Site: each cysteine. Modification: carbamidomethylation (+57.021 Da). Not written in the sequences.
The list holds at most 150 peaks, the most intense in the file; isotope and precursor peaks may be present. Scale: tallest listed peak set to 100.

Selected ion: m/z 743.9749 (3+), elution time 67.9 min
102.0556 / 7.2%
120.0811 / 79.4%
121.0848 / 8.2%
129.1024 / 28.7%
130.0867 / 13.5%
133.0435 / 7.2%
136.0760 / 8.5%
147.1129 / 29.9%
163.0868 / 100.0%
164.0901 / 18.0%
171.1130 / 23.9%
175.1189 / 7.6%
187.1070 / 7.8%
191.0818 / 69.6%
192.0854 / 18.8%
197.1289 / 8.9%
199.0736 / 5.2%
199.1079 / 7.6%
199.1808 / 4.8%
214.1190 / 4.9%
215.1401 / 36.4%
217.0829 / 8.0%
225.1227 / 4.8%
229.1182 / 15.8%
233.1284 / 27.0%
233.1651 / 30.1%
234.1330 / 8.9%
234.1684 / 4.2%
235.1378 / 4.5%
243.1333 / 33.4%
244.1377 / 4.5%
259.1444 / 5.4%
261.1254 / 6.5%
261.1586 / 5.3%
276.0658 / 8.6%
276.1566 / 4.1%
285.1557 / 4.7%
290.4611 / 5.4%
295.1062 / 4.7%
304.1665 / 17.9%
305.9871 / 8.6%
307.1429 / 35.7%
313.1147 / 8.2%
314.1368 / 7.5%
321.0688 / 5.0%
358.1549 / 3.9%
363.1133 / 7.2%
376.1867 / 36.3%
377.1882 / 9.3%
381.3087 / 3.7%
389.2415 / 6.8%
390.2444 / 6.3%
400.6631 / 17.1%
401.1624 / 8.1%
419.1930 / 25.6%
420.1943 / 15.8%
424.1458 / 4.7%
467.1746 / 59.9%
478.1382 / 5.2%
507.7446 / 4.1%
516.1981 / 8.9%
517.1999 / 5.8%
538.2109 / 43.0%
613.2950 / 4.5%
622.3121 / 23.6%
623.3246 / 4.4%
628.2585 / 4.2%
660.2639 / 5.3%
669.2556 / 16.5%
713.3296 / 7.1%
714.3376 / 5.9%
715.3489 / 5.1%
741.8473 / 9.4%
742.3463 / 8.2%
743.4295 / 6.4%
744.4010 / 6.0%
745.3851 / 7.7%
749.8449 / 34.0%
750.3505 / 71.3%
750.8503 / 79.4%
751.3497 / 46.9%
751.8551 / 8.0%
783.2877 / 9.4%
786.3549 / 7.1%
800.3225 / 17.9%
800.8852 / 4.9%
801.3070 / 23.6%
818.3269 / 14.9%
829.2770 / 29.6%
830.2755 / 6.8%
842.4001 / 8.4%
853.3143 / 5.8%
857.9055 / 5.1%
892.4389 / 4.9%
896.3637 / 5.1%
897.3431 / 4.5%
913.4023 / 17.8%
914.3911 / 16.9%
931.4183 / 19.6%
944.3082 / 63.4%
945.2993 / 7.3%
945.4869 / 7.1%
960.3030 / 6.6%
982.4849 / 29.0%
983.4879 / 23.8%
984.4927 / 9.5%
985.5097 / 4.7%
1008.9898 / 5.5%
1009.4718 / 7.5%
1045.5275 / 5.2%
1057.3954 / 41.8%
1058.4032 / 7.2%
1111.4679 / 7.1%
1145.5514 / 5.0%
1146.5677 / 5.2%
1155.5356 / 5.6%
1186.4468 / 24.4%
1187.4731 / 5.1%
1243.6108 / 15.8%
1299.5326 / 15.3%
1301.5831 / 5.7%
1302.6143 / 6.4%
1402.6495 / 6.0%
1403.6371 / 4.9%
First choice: QNSESNTGLLEIDCMACCK
Est. probability: 90%
PTMs: only the fixed ones; Chemical formula: C86H144N26O35S4; Calculated mass: 2228.9170 Da; Mass error: -6.3 ppm; Matched intensity: 30%; Cleavages seen: 12 of 18; Source protein: Spore coat protein (sipL, Q181G7); Position in protein: 265-283; Protein's organism: Clostridioides difficile; Stretches of unproven order: Q1-N6, T7-G8
Interpreted peaks: [(102.0556, "imm E"), (129.1024, "y1-H2O+"), (130.0867, "y1-NH3+"), (133.0435, "imm C(cam)"), (147.1129, "y1+"), (307.1429, "y2+"), (313.1147, "b3-NH3+"), (363.1133, "int CMA"), (467.1746, "y3+"), (538.2109, "y4+"), (660.2639, "b6+"), (669.2556, "y5+"), (800.3225, "b8-H2O+"), (801.3070, "b8-NH3+"), (818.3269, "b8+"), (829.2770, "y6+"), (830.2755, "y6+ isotope"), (913.4023, "b9-H2O+"), (914.3911, "b9-NH3+"), (931.4183, "b9+"), (944.3082, "y7+"), (1057.3954, "y8+"), (1058.4032, "y8+ isotope"), (1155.5356, "b11-H2O+"), (1186.4468, "y9+"), (1299.5326, "y10+")]

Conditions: This sample is of Clostridioides difficile 630 origin. The sample: strain: 630; material: spores; extract: total spore proteins, urea 8 M. Proteolysis: trypsin. Instrument = Q Exactive HF; fragmentation = HCD.